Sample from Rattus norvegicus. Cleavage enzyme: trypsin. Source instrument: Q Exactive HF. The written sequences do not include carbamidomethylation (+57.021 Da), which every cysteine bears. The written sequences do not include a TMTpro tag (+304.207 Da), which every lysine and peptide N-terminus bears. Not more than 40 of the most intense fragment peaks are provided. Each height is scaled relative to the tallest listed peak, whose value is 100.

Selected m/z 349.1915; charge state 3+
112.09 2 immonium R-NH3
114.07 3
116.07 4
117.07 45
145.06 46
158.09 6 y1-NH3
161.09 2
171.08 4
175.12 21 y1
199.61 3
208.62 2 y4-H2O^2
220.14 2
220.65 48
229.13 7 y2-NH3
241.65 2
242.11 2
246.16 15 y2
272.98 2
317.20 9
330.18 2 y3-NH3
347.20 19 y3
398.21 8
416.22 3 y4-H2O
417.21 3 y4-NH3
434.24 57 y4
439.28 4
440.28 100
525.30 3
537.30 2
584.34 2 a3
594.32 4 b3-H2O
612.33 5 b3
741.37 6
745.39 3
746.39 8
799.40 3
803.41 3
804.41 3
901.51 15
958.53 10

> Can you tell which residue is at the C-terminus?
Residue: arginine (R).

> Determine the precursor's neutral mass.
1044.553 Da = 3 × (m/z − 1.00728).

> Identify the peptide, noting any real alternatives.
SGYSTAR (almost certain, 98%)